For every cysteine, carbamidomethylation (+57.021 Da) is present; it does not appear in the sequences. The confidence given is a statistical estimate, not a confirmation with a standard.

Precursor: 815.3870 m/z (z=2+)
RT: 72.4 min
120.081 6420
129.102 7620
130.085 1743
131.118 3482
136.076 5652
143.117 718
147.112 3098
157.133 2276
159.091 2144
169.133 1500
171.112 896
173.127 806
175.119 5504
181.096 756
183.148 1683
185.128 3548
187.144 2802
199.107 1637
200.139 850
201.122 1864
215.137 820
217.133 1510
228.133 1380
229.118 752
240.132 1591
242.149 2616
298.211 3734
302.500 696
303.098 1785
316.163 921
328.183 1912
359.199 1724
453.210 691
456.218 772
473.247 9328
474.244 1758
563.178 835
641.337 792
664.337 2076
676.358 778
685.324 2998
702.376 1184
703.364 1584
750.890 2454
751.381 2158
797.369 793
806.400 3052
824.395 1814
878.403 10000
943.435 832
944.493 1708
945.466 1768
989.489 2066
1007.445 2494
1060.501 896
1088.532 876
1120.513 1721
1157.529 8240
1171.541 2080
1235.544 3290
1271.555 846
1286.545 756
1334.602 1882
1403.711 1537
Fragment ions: 175.119 is y(1) +R, 359.199 is y(3) +PS, 473.247 is y(4) +N, 685.324 is y(6) +PD, 664.337 is y(11)^2+, 303.098 is b(2) +(+42.01)-ME, 563.178 is b(4) +ME, 945.466 is b(7) +LIR, 1157.529 is b(9) +PD, 1271.555 is b(10) +N, 456.218 is y(4)-17, 824.395 is y(7)-17, 806.400 is parent-18^2+
Putative IDs:
1. (+42.01)-MEMELIRPDNPSR (confidence 99%)
Elemental formula: C67H112N20O23S2; Error: -3.4 ppm; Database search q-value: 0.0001; Taxon: Nasonia vitripennis; Order not shown by the fragments: M1-E2, M3-E4, L5-R7, P8-D9, P11-S12

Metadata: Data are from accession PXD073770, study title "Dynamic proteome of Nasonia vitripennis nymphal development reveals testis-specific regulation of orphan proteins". The specimen is from Nasonia vitripennis. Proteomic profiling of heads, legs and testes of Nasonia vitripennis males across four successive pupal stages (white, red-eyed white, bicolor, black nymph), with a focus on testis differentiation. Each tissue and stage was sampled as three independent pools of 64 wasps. The proteins had been digested by trypsin. What were the spectra measured on? Q Exactive HF.